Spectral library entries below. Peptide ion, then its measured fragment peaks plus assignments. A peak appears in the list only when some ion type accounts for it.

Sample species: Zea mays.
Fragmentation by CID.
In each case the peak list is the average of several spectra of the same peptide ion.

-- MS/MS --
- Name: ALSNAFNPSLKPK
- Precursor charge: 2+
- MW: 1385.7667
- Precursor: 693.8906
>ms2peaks
669.419[999] [y6];930.522[528] [y8];1202.640[253] [y11];372.258[250] [y3];457.231[240] [b5];1001.566[236] [y9];783.461[222] [y7];202.077[177] [int. SN];386.194[170] [b4];718.342[156] [b7];
273.113[152] [int. SNA];685.869[150] [prec-NH3 2+ isotope];685.371[143] [prec-NH3 2+];439.228[137] [b5-H2O];658.367[124] [y12 2+];701.307[124] [b7-NH3];592.815[116] [y11-H2O 2+];440.204[115] [b5-NH3];601.822[111] [y11 2+];885.405[100] [b9-NH3];
700.338[99] [b7-H2O];244.169[97] [y2];226.153[93] [y2-H2O];242.184[93] [int. LK];1115.605[90] [y10];593.302[89] [y11-NH3 2+];815.398[88] [b8];558.300[76] [y10 2+];429.238[66] [a5];684.868[65] [prec-H2O 2+]
Reliability: confident